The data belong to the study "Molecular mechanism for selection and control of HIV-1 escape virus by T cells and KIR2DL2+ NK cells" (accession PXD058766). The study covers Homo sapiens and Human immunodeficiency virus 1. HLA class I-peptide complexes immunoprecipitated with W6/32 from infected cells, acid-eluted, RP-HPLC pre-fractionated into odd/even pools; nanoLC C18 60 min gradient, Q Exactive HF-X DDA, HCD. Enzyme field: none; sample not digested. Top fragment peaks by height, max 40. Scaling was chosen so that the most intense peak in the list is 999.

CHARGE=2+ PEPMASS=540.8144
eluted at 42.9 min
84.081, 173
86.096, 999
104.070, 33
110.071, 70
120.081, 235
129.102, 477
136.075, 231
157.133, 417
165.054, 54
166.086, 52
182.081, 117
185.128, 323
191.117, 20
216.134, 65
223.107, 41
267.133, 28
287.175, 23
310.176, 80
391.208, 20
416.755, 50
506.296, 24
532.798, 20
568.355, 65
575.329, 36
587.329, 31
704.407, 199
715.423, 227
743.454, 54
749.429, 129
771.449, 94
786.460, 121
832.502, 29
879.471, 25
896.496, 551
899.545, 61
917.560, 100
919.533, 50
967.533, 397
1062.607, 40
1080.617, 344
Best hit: IAFSRPVKY
Estimated probability: 99%
Other possibilities: none close
Calculated mass: 1079.6128 Da | Matched intensity: 71% | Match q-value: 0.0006 | Taxon: Homo sapiens | Measured neutral mass: 1079.614 Da
Fragment ions: 182.081 -> y1, 310.176 -> y2, 506.296 -> y4, 749.429 -> y6, 896.496 -> y7, 967.533 -> y8, 185.128 -> b2, 575.329 -> b5, 771.449 -> b7, 899.545 -> b8, 879.471 -> y7-NH3, 157.133 -> a2, 743.454 -> a7, 1080.617 -> parent, 391.208 -> int. FSR, 84.081 -> Imm-K-NH3, 86.096 -> Imm-L/I, 120.081 -> Imm-F, 136.075 -> Imm-Y